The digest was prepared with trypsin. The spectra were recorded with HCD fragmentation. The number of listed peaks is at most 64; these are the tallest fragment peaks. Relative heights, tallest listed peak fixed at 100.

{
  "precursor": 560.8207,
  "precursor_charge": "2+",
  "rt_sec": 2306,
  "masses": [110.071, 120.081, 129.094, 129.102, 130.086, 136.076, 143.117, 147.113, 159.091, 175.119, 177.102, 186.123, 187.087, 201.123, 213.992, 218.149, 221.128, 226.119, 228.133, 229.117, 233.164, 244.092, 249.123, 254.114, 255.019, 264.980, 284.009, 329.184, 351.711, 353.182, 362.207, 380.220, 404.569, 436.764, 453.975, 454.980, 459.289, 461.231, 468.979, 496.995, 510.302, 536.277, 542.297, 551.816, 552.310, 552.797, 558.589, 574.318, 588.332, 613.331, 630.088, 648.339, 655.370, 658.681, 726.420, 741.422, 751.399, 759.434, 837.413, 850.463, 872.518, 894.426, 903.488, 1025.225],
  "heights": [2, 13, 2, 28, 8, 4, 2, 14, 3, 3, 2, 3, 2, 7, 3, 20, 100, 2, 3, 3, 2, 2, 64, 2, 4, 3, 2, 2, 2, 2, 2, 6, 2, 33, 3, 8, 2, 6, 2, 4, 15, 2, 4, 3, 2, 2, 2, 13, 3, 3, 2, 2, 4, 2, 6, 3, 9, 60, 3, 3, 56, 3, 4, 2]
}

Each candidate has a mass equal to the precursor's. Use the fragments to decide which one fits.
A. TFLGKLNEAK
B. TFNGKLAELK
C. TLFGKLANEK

Choose A, TFLGKLNEAK. Count the b and y ions that match: 13 for A, 5 for B and 8 for C.

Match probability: 0.99
Labelled peaks: 120.081 Imm-F, 129.102 y1-H2O, 130.086 y1-NH3, 147.113 y1, 186.123 internal-GK, 201.123 y2-NH3, 218.149 y2, 221.128 a2, 228.133 internal-LN, 244.092 internal-NE, 249.123 b2, 329.184 y3-H2O, 351.711 y6++, 362.207 b3, 380.220 y7++, 436.764 y8++, 461.231 y4, 510.302 y9++, 551.816 prec-H2O++, 552.310 prec-NH3++, 574.318 y5, 741.422 y7-H2O, 759.434 y7, 872.518 y8, 903.488 b8